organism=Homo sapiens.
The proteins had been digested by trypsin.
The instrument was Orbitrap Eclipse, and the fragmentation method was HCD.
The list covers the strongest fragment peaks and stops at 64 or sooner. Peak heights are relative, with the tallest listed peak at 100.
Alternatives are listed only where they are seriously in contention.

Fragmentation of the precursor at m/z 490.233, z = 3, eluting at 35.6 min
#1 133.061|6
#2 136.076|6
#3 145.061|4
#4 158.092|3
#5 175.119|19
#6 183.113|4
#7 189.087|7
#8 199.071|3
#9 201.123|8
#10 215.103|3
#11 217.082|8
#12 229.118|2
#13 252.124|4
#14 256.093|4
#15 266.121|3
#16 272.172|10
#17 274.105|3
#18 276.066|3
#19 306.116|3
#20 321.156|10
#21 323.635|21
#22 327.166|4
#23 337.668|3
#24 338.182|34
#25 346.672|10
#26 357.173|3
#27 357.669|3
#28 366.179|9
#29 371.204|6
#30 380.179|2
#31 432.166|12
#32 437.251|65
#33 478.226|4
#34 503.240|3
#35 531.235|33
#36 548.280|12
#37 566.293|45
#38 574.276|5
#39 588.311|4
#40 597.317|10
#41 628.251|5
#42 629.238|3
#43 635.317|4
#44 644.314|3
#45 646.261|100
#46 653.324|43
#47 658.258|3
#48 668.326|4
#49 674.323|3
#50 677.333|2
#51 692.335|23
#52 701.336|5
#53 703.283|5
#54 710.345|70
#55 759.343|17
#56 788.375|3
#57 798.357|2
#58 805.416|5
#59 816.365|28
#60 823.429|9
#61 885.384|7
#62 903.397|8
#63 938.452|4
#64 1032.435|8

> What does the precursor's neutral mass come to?
1467.677 Da, where the mass equals 3 times (m/z − 1.00728).

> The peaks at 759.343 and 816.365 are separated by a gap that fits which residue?
The gap is 57.022, which matches glycine (G), residue mass 57.021.

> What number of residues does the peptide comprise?
Residues: 12.

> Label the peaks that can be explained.
175.12,y1
338.18,y2
437.25,y3
566.29,y4
653.32,y5
327.17,y5++
710.35,y6
823.43,y7
938.45,y8
597.32,y10++
677.33,y11++
276.07,b2
432.17,b3
531.24,b4
266.12,b4++
646.26,b5
323.64,b5++
759.34,b6
380.18,b6++
816.37,b7
903.40,b8
1032.44,b9
158.09,y1-NH3
321.16,y2-NH3
548.28,y4-H2O
635.32,y5-H2O
692.34,y6-H2O
346.67,y6-H2O++
805.42,y7-H2O
588.31,y10-H2O++
668.33,y11-H2O++
628.25,b5-H2O
629.24,b5-NH3
798.36,b7-H2O
885.38,b8-H2O
503.24,a4
788.38,a7
145.06,GS internal
189.09,SE-CO internal
199.07,SE-H2O internal
201.12,DL-CO internal
215.10,VD internal
217.08,SE internal
229.12,DL internal
256.09,GSE-H2O internal
274.11,GSE internal
371.20,RVD internal
136.08,imm Y

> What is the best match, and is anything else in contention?
DC(cam)RVDLGSEVYR - 0.99

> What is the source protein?
PDZ and LIM domain protein 4 (PDLIM4, P50479), residues 181 to 192.

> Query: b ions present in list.
b2, b3, b4, b5, b6, b7, b8 and b9.

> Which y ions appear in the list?
y1, y2, y3, y4, y5, y6, y7, y8, y10 and y11.